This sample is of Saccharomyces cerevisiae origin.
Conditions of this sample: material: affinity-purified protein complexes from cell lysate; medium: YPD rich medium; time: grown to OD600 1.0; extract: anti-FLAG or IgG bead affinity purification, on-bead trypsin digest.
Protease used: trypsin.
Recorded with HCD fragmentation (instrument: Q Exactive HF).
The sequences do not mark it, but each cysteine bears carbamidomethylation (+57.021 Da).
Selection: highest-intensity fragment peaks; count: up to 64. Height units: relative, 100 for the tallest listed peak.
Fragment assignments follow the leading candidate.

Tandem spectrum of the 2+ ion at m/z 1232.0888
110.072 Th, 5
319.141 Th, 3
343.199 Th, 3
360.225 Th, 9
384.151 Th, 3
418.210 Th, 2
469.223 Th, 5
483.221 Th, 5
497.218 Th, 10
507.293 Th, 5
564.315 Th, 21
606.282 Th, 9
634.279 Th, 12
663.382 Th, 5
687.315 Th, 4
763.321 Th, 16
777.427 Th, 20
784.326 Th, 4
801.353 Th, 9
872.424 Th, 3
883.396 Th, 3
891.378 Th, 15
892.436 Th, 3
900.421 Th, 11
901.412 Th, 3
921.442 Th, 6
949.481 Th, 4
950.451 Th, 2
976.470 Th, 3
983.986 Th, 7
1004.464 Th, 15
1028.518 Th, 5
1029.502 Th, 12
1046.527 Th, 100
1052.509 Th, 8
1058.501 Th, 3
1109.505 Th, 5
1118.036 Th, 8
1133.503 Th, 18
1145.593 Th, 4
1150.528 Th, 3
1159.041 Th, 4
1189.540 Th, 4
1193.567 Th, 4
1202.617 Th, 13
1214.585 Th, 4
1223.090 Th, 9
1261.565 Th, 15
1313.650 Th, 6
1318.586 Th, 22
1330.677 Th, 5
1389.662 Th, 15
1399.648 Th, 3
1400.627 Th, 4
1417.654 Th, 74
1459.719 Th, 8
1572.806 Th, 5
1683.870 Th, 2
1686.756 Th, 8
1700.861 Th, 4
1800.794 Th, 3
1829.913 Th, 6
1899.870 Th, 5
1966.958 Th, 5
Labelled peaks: imm. H 110.072, GFN internal 319.141, y(3)-NH3 343.199, y(3) 360.225, PGDN internal 384.151, NVGF internal 418.210, a(4) 469.223, PGDNV internal 483.221, b(4) 497.218, y(4) 507.293, y(5) 564.315, a(5) 606.282, b(5) 634.279, y(6) 663.382, b(6) 763.321, y(7) 777.427, b(7) 891.378, y(9) 949.481, a(8) 976.470, y(18)^2 983.986, b(8) 1004.464, y(10)-H2O 1028.518, y(10)-NH3 1029.502, y(10) 1046.527, y(19)^2 1052.509, b(20)^2 1109.505, y(20)^2 1118.036, b(9) 1133.503, y(11) 1145.593, b(21)-NH3^2 1150.528, b(21)^2 1159.041, y(12) 1202.617, prec-H2O^2 1223.090, b(10) 1261.565, y(13)-NH3 1313.650, b(11) 1318.586, y(13) 1330.677, a(12) 1389.662, b(12)-H2O 1399.648, b(12)-NH3 1400.627, b(12) 1417.654, y(14) 1459.719, y(15) 1572.806, b(15) 1686.756, y(16) 1700.861, b(16) 1800.794, y(17) 1829.913, b(17) 1899.870, y(18) 1966.958
Proposed peptide: VEMHHEQLEQGVPGDNVGFNVK
Confidence in the match: 0.99
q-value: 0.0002; From protein: Elongation factor 1-alpha (TEF1, P02994); Residues: 290-311; Organism: Saccharomyces cerevisiae; Stretches of unproven order: V1-E2, G14-D15